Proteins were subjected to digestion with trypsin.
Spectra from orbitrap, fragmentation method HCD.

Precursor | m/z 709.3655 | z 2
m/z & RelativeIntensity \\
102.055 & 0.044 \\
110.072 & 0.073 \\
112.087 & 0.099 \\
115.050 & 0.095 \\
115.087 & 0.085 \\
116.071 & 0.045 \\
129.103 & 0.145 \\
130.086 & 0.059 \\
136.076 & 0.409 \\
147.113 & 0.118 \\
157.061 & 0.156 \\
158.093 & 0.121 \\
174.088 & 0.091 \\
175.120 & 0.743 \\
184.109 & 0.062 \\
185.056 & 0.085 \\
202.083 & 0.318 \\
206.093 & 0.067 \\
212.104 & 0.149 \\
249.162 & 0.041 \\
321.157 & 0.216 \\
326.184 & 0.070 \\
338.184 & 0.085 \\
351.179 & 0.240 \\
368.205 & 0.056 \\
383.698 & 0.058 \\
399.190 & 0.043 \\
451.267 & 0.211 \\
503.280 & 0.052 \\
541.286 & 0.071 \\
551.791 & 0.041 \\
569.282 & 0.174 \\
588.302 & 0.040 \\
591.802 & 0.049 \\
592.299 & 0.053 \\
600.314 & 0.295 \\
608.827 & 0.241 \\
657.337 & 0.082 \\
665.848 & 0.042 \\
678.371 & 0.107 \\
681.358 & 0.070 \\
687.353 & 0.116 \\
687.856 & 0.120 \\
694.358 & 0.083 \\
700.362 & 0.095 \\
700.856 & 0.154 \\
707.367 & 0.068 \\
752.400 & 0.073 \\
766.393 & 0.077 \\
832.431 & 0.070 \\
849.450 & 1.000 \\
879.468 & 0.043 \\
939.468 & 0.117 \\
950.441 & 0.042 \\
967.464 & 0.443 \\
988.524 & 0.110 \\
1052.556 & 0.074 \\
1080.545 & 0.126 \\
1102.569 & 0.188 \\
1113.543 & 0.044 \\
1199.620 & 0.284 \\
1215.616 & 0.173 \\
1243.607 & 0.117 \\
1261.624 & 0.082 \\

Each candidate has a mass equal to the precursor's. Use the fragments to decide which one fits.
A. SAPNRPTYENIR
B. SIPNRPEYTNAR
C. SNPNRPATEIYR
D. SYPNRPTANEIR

C, sequence SNPNRPATEIYR. Ion types: b and y; matched: 4 for A, 3 for B, 14 for C and 3 for D.

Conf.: firm
Identified fragments:
y7: 849.450
y1: 175.120
b9: 967.464
immonium Y: 136.076
b2: 202.083
y10-NH3²⁺: 600.314
y10-NH3: 1199.620
y10²⁺: 608.827
y2-NH3: 321.157
y3: 451.267
y9-NH3: 1102.569
b5: 569.282
a11: 1215.616
parent-NH3²⁺: 700.856
internal NP: 212.104
b10: 1080.545
y1-NH3: 158.093
a9: 939.468
b11: 1243.607
y8-NH3: 988.524
immonium R-NH3: 112.087
parent-H2O²⁺: 700.362
a2: 174.088
y2: 338.184
b2-NH3: 185.056
y11-NH3²⁺: 657.337
a10: 1052.556
y6: 752.400
a5: 541.286
y5: 681.358
y7-NH3: 832.431
internal NP-CO: 184.109
internal PNR: 368.205
y8²⁺: 503.280
immonium E: 102.055
internal PATE: 399.190
y11²⁺: 665.848
b9-NH3: 950.441
y9-NH3²⁺: 551.791